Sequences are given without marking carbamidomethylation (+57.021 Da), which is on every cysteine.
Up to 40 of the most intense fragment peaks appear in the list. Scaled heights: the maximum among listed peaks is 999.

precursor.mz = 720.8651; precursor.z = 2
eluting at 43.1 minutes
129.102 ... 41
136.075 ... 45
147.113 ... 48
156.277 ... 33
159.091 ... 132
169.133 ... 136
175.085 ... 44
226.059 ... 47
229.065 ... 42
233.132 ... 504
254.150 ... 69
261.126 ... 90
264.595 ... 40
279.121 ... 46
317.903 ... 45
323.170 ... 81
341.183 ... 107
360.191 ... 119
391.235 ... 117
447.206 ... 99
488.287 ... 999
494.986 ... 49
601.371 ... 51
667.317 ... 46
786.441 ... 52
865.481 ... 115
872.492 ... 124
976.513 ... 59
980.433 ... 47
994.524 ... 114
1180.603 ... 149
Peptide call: M[+15.9949]LWETYLPPFK, probability 0.99
Modified residues: oxidation on M1 | Elemental formula: C71H101N13O17S | Calculated monoisotopic mass: 1439.7159 Da | Precursor mass error: -0.2 ppm | Share of listed intensity explained: 69% | Cleavages seen: 7 of 10 | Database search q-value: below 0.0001 | Source protein: Periplasmic beta-glucosidase (Fjoh_1567, A5FJM5) | Neutral mass: 1439.716 Da | Order not shown by the fragments: M1-L2, T5-Y6, P9-F10
Peak assignments:
129.102 ... 41 y1-H2O
136.075 ... 45 imm(Y)
147.113 ... 48 y1
156.277 ... 33 ?
159.091 ... 132 imm(W)
169.133 ... 136 ?
175.085 ... 44 ?
226.059 ... 47 ?
229.065 ... 42 ?
233.132 ... 504 a2
254.150 ... 69 ?
261.126 ... 90 b2
264.595 ... 40 ?
279.121 ... 46 ?
317.903 ... 45 ?
323.170 ... 81 ?
341.183 ... 107 ?
360.191 ... 119 ?
391.235 ... 117 y3
447.206 ... 99 b3
488.287 ... 999 y4
494.986 ... 49 ?
601.371 ... 51 y5
667.317 ... 46 ?
786.441 ... 52 ?
865.481 ... 115 y7
872.492 ... 124 ?
976.513 ... 59 y8-H2O
980.433 ... 47 ?
994.524 ... 114 y8
1180.603 ... 149 y9

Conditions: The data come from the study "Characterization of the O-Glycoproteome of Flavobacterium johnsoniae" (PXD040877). Organism(s): Flavobacterium johnsoniae UW101. Proteins were proteolysed with trypsin. Analysis was carried out on Orbitrap Fusion Lumos.